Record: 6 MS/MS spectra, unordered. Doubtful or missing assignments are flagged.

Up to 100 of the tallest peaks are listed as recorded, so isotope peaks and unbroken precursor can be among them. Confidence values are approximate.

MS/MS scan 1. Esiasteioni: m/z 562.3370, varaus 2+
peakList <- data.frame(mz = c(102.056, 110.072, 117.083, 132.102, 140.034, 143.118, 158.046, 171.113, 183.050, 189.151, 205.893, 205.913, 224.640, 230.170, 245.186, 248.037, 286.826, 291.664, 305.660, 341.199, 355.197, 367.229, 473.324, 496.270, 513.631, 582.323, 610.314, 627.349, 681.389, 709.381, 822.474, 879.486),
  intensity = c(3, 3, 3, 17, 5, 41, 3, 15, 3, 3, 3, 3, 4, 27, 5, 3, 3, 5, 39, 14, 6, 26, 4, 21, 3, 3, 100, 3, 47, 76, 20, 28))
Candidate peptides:
- [TMT6plex]-HENVIGLL (99%)
Error: -0.5 ppm | Neutral mass: 1122.659 Da | Order taken from the database: none
Peak labels: 102.056 is imm E; 110.072 is imm H; 132.102 is y1; 143.118 is int. IG-CO; 171.113 is int. IG; 230.170 is tag ion; 245.186 is y2; 355.197 is b4++; 367.229 is b1; 496.270 is b2; 582.323 is a3; 610.314 is b3; 681.389 is a4; 709.381 is b4; 822.474 is b5; 879.486 is b6

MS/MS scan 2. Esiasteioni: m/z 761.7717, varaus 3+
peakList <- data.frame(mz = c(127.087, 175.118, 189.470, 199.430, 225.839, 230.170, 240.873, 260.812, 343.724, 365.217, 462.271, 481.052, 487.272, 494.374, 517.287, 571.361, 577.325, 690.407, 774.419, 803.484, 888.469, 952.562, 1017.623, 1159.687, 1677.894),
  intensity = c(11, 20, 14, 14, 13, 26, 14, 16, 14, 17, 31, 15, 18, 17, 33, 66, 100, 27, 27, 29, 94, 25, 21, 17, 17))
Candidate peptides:
- [TMT6plex]-QELSSNPPLATILIPPHAR (90%)
Error: -0.7 ppm | Neutral mass: 2282.293 Da | Order taken from the database: Q1-E2, L3-S5, P7-A10, T11-I12, P15-A18
Peak labels: 175.118 is y1; 230.170 is tag ion; 487.272 is b2; 577.325 is y5; 690.407 is y6; 774.419 is b5; 803.484 is y7; 888.469 is b6; 1017.623 is y9

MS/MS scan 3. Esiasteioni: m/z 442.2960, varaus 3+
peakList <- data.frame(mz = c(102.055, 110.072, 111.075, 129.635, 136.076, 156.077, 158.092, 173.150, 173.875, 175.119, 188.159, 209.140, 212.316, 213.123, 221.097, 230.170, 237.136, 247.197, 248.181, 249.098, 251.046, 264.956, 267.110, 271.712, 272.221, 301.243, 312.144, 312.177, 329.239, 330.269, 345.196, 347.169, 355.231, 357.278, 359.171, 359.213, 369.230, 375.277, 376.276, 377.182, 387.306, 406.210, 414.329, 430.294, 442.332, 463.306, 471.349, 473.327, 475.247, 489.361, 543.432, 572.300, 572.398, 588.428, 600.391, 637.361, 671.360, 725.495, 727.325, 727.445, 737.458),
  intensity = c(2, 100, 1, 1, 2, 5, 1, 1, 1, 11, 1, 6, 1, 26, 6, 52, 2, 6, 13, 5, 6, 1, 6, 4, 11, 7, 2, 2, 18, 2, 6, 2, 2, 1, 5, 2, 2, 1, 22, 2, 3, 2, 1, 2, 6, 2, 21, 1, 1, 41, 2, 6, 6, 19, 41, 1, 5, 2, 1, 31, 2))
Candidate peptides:
- K[TMT6plex]LEHVIK[TMT6plex] (65%)
Neutral mass: 1323.866 Da
Peak labels: 102.055 is imm E; 110.072 is imm H; 111.075 is imm H iso1; 209.140 is int. HV-CO; 230.170 is tag ion; 237.136 is int. HV; 249.098 is int. EH-H2O; 267.110 is int. EH; 330.269 is a1; 369.230 is b4++; 376.276 is y1; 471.349 is b2; 489.361 is y2; 572.398 is a3; 588.428 is y3; 600.391 is b3; 725.495 is y4; 737.458 is b4

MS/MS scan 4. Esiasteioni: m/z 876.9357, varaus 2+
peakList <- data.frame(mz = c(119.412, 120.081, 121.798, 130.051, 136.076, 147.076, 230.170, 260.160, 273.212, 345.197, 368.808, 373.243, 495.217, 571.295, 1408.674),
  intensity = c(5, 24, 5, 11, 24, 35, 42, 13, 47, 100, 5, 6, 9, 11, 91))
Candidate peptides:
- [TMT6plex]-DPEERPTFEYLQ (85%)
Error: -0.0 ppm | Neutral mass: 1751.857 Da | Order taken from the database: P2-E3, E4-Y10
Peak labels: 120.081 is imm F; 136.076 is imm Y; 147.076 is y1; 230.170 is tag ion; 260.160 is y2; 345.197 is b1; 571.295 is b3; 1408.674 is y11

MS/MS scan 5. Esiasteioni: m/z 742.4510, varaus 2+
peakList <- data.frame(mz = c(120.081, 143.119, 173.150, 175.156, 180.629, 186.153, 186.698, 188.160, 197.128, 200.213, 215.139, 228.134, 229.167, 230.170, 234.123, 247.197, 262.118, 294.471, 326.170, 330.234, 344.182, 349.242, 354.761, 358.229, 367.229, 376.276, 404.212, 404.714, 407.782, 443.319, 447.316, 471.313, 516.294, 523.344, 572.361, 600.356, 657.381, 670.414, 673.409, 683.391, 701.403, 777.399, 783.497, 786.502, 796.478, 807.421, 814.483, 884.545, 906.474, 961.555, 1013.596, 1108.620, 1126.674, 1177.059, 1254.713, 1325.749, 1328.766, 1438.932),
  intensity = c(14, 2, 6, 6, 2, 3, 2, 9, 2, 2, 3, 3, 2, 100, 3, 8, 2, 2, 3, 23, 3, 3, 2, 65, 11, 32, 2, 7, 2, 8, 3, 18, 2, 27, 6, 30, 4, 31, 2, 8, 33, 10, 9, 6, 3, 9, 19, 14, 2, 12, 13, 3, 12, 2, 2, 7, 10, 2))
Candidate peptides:
- [TMT6plex]-QIETIFFK[TMT6plex] (99%)
Error: +1.5 ppm | Neutral mass: 1482.887 Da | Order taken from the database: none
Peak labels: 120.081 is imm F; 197.128 is int. TI-H2O; 215.139 is int. TI; 230.170 is tag ion; 326.170 is int. IET-H2O; 330.234 is a1; 344.182 is int. IET; 358.229 is b1; 376.276 is y1; 443.319 is a2; 471.313 is b2; 523.344 is y2; 572.361 is a3; 600.356 is b3; 670.414 is y3; 673.409 is a4; 683.391 is b4-H2O; 701.403 is b4; 783.497 is y4; 796.478 is b5-H2O; 814.483 is b5; 884.545 is y5; 961.555 is b6; 1013.596 is y6; 1108.620 is b7; 1126.674 is y7

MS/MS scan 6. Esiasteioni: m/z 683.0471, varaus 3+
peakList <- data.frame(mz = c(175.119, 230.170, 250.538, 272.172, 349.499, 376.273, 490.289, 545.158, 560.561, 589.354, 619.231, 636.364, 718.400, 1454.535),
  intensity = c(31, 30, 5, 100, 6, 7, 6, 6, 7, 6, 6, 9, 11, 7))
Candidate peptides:
- [TMT6plex]-PYVEPLPDYK[TMT6plex]DPR (90%)
Error: +0.1 ppm | Neutral mass: 2046.119 Da | Order taken from the database: P1-Y2, P5-D11
Peak labels: 175.119 is y1; 230.170 is tag ion; 272.172 is y2; 490.289 is b2; 589.354 is b3; 718.400 is b4

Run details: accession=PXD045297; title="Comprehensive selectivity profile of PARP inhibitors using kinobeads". The biological material was derived from Homo sapiens. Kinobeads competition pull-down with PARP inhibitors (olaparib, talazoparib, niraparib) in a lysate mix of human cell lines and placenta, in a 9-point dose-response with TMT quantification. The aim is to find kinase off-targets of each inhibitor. Proteolytic enzyme: trypsin.